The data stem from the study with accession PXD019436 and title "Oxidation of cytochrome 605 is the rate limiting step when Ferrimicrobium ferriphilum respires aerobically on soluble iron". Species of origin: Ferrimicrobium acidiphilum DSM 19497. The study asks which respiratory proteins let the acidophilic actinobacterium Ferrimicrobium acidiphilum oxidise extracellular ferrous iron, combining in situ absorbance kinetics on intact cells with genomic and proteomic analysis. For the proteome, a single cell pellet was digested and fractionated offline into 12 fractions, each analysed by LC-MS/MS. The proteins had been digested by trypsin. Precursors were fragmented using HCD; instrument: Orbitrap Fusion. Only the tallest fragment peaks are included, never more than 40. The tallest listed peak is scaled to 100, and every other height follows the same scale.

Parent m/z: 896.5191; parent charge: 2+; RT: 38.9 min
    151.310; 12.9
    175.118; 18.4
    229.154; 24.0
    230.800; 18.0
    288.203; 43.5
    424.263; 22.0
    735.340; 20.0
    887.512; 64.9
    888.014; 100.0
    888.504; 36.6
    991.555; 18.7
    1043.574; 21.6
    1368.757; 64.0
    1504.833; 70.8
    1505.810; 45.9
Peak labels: 175.118 (y1 +R), 288.203 (y2 +L), 1368.757 (y12), 424.263 (b4), 991.555 (b9), 1504.833 (b14), 887.512 (precursor-18^2), 888.014 (precursor-18^2 13C)
Hits:
#1 APVRPVELETLVAELR: 90%
Calculated monoisotopic mass: 1791.0254 Da | Mass error: -1.0 ppm | Explained intensity: 69% | Cleavages seen: 4 of 15 | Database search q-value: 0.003 | Measured neutral mass: 1791.024 Da | Stretches of unproven order: A1-R4, P5-E9, T10-E14